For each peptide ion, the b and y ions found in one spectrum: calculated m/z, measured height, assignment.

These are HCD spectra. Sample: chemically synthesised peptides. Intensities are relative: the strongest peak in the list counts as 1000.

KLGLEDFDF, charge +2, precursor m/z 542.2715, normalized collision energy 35
166.086 <1000> [y1]
242.186 <48> [b2]
271.171 <3> [b5^2]
281.113 <330> [y2]
299.208 <31> [b3]
328.684 <7> [b6^2]
412.292 <86> [b4]
428.182 <9> [y3]
459.732 <3> [b8^2]
541.334 <101> [b5]
656.361 <292> [b6]
803.430 <117> [b7]
918.457 <322> [b8]

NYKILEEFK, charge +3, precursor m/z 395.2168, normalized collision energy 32
136.074 <746> [imm(Y)]
147.113 <1000> [y1]
278.114 <60> [b2]
294.181 <899> [y2]
406.208 <170> [b3]
423.224 <312> [y3]
453.768 <57> [y7^2]
519.293 <78> [b4]
552.266 <385> [y4]
665.350 <193> [y5]
778.435 <209> [y6]

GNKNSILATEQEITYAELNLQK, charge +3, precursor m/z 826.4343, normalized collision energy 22
147.113 <130> [y1]
275.171 <126> [y2]
300.167 <39> [b3]
388.255 <118> [y3]
399.727 <30> [b8^2]
489.766 <37> [y8^2]
501.242 <53> [b5]
502.298 <337> [y4]
540.290 <99> [y9^2]
578.801 <85> [b11^2]
596.832 <66> [y10^2]
614.326 <218> [b6]
615.382 <186> [y5]
643.323 <463> [b12^2]
699.865 <246> [b13^2]
725.383 <107> [y12^2]
727.410 <276> [b7]
744.425 <435> [y6]
750.389 <294> [b14^2]
798.447 <283> [b8]
815.462 <802> [y7]
831.920 <178> [b15^2]
840.428 <58> [y14^2]
867.439 <205> [b16^2]
875.947 <54> [y15^2]
899.495 <110> [b9]
931.960 <125> [b17^2]
978.525 <676> [y8]
988.502 <119> [b18^2]
1028.537 <80> [b10]
1045.524 <100> [b19^2]
1079.573 <1000> [y9]
1102.066 <85> [b20^2]
1166.095 <84> [b21^2]
1192.657 <278> [y10]
1285.638 <115> [b12]
1321.700 <134> [y11]
1398.722 <61> [b13]
1449.758 <36> [y12]

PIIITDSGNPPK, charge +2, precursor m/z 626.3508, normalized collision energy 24
147.113 <216> [y1]
211.144 <1000> [b2]
244.166 <121> [y2]
324.228 <760> [b3]
341.218 <354> [y3]
437.312 <198> [b4]
512.283 <89> [y5]
521.282 <135> [y10^2]
538.360 <52> [b5]
599.315 <200> [y6]
653.387 <66> [b6]
714.342 <162> [y7]
815.389 <737> [y8]
911.483 <134> [b9]
928.473 <605> [y9]
1041.557 <803> [y10]
1154.642 <80> [y11]

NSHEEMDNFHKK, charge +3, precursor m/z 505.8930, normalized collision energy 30
147.113 <338> [y1]
202.082 <227> [b2]
275.208 <256> [y2]
280.171 <82> [y4^2]
337.193 <629> [y5^2]
339.141 <184> [b3]
394.706 <52> [y6^2]
412.267 <439> [y3]
460.226 <233> [y7^2]
479.172 <51> [b8^2]
524.748 <91> [y8^2]
559.335 <236> [y4]
589.269 <341> [y9^2]
597.226 <442> [b5]
621.236 <75> [b10^2]
657.798 <1000> [y10^2]
673.378 <245> [y5]
685.283 <96> [b11^2]
701.314 <324> [y11^2]
788.405 <275> [y6]
843.294 <320> [b7]
957.337 <54> [b8]
1048.488 <76> [y8]
1104.405 <73> [b9]

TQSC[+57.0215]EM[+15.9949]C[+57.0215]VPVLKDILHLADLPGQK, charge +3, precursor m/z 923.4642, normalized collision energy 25
147.113 <177> [y1]
230.114 <649> [b2]
317.146 <163> [b3]
332.193 <83> [y3]
429.246 <464> [y4]
489.772 <273> [y9^2]
542.330 <714> [y5]
546.314 <144> [y10^2]
602.856 <154> [y11^2]
606.219 <80> [b5]
657.357 <128> [y6]
728.394 <405> [y7]
782.844 <131> [b13^2]
839.386 <104> [b14^2]
879.020 <1000> [y16^2]
895.928 <249> [b15^2]
978.537 <363> [y9]
1012.353 <181> [b8]
1020.999 <150> [b17^2]
1082.087 <325> [y19^2]
1114.031 <364> [b19^2]
1170.573 <211> [b20^2]
1270.140 <885> [y22^2]

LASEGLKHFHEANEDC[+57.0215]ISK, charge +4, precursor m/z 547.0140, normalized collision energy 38
147.113 <456> [y1]
185.128 <403> [b2]
234.145 <1000> [y2]
272.160 <28> [b3]
347.229 <178> [y3]
417.216 <28> [b11^3]
458.225 <46> [b5]
507.260 <427> [y4]
560.799 <23> [b10^2]
595.618 <92> [y15^3]
601.759 <179> [y10^2]
622.286 <280> [y5]
638.632 <59> [y16^3]
667.643 <221> [y17^3]
675.293 <86> [y11^2]
680.314 <67> [b18^3]
691.322 <160> [y18^3]
743.823 <198> [y12^2]
751.329 <120> [y6]
807.870 <116> [y13^2]
865.372 <233> [y7]
892.923 <166> [y15^2]
936.409 <318> [y8]
1065.452 <216> [y9]
1202.511 <90> [y10]
1349.579 <48> [y11]
1486.638 <26> [y12]